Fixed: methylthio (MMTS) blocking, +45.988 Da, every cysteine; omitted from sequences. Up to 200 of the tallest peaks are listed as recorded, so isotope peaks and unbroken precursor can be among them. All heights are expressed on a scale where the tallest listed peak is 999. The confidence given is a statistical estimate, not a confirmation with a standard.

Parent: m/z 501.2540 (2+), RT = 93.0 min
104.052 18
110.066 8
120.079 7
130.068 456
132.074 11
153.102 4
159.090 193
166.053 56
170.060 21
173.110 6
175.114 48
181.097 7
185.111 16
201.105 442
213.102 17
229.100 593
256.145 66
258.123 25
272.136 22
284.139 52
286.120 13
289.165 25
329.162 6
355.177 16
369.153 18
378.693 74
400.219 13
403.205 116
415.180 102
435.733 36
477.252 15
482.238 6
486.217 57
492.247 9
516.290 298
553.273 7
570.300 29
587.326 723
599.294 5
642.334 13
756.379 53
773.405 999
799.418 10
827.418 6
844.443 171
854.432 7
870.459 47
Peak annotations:
- imm M, 104.052
- a1, 130.068
- imm W, 159.090
- a2, 201.105
- b2, 229.100
- internal-AW, 258.123
- y2-NH3, 272.136
- y2, 289.165
- internal-AWA, 329.162
- y6-NH3++, 378.693
- y3, 403.205
- b3, 415.180
- b4, 486.217
- parent-H2O++, 492.247
- y4, 516.290
- y5-NH3, 570.300
- y5, 587.326
- y6-NH3, 756.379
- y6, 773.405
- y7-NH3, 827.418
- y7, 844.443
Likeliest peptide: [+26.0157]-MAWALNNR - 0.80; or another sequence or form - 0.20
Measured neutral mass: 1000.493 Da

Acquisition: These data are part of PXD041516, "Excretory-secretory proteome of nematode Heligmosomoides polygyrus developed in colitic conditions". The specimen is from Heligmosomoides polygyrus bakeri. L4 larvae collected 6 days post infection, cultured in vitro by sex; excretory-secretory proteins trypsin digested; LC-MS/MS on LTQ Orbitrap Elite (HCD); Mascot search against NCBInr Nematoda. The sample: material: excretory-secretory products; time: L4 stage (6 days post infection). Protein digestion was performed with trypsin. Instrument used: LTQ Orbitrap Elite.